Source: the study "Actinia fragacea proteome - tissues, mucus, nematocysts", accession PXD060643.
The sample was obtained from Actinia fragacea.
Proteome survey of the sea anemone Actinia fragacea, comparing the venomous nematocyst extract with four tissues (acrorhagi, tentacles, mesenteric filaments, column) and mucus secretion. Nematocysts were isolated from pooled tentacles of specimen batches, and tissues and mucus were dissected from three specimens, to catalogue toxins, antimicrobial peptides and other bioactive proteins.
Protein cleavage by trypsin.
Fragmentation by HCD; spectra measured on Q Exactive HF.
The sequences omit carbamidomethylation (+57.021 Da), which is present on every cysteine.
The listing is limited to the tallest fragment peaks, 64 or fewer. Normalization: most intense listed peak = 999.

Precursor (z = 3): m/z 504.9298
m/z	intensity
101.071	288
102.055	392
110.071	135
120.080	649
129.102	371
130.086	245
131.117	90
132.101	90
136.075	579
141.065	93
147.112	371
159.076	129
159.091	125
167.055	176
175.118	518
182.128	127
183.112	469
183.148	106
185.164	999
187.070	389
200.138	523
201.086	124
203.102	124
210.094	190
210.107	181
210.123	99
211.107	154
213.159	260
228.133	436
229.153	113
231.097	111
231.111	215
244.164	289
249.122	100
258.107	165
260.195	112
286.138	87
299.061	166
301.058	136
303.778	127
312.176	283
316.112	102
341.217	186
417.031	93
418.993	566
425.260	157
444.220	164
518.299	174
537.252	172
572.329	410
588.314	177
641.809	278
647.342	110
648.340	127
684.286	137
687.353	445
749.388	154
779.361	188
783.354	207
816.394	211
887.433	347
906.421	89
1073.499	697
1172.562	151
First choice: IVQVGEAEDFIHR (prob. 99%)
Precursor mass error: -3.7 ppm | Bond coverage: 10 of 12 | Protein: Uncharacterized protein LOC116291913 (LOC116291913, A0A6P8HGN3) | Position in protein: 32-44 | Residues the ladder does not order: I1-V2, G5-E6
Marked peaks:
m/z 101.071: imm. Q
m/z 102.055: imm. E
m/z 110.071: imm. H
m/z 120.080: imm. F
m/z 175.118: y1
m/z 185.164: a2
m/z 213.159: b2
m/z 258.107: int GEA
m/z 286.138: int VGE
m/z 312.176: y2
m/z 316.112: int AED
m/z 341.217: b3
m/z 425.260: y3
m/z 444.220: y7++
m/z 537.252: y9++
m/z 572.329: y4
m/z 641.809: y11-H2O++
m/z 687.353: y5
m/z 816.394: y6
m/z 887.433: y7
m/z 1073.499: y9
m/z 1172.562: y10